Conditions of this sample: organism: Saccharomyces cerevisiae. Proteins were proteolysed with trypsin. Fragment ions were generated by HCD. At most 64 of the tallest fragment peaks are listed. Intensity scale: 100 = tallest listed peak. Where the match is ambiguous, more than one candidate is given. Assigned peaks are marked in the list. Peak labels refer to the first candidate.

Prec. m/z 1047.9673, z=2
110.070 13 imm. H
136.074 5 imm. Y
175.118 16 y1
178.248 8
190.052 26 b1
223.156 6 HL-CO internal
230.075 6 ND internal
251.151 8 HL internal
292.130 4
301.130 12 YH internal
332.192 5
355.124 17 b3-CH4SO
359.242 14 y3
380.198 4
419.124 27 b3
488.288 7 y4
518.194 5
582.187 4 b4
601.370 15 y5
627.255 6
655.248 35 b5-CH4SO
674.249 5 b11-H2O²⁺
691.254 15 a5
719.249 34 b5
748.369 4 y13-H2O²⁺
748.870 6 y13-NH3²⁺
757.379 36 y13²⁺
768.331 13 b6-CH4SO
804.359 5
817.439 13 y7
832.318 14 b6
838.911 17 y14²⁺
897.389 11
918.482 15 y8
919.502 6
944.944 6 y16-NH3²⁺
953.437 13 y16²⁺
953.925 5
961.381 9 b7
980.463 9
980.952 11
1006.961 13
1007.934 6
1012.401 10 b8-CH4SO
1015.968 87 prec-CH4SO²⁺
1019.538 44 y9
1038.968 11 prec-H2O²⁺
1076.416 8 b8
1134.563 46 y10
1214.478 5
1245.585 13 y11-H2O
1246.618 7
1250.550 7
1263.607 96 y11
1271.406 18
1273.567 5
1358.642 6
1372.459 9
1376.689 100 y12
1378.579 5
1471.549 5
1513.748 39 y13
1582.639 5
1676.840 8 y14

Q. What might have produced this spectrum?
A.
* (+42.01)-M(+15.99)NDYHLEDTTSELEALR | high, 99%

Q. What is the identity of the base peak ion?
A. The ion at m/z 1376.689 is y12, corresponding to the last 12 residues (LEDTTSELEALR), charge 1+.

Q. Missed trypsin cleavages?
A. It has none.